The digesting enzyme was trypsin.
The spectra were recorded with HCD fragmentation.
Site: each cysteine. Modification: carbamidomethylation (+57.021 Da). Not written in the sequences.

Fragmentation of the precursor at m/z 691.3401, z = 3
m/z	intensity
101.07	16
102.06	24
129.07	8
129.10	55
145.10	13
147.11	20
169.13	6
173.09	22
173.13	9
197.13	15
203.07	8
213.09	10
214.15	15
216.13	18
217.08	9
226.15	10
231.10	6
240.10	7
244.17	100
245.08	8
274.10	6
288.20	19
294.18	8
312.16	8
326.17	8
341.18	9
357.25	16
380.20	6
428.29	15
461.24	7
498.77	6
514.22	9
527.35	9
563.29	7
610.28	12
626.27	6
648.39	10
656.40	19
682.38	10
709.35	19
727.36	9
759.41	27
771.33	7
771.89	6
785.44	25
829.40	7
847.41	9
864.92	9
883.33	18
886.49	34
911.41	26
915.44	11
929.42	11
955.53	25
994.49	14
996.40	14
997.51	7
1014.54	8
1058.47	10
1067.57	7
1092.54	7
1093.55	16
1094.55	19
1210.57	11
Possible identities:
1) EASKPDVSDEQTEEVALPK: 99%
Theoretical neutral mass: 2070.9957 Da; Share of listed intensity explained: 60%; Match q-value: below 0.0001; Neutral mass: 2070.998 Da
Annotated peaks: y2 (244.17); y1-H2O (129.10); y8 (886.49); b9-H2O (911.41); y7 (785.44); a1 (102.06); a2 (173.09); y1 (147.11); y6 (656.40); b7-H2O (709.35); int. SK (216.13); y3 (357.25); immonium Q (101.07); y4 (428.29); b6-H2O (610.28); b9 (929.42); y2-H2O (226.15); int. PD (213.09); int. PDVSD (514.22); int. DE-CO (217.08); y5 (527.35); b7 (727.36); int. KPD (341.18); int. DE (245.08); int. PDV (312.16); int. SD (203.07); y9 (1014.54); y9-NH3 (997.51); y10-H2O^2+ (563.29); int. TE (231.10); y9-H2O^2+ (498.77)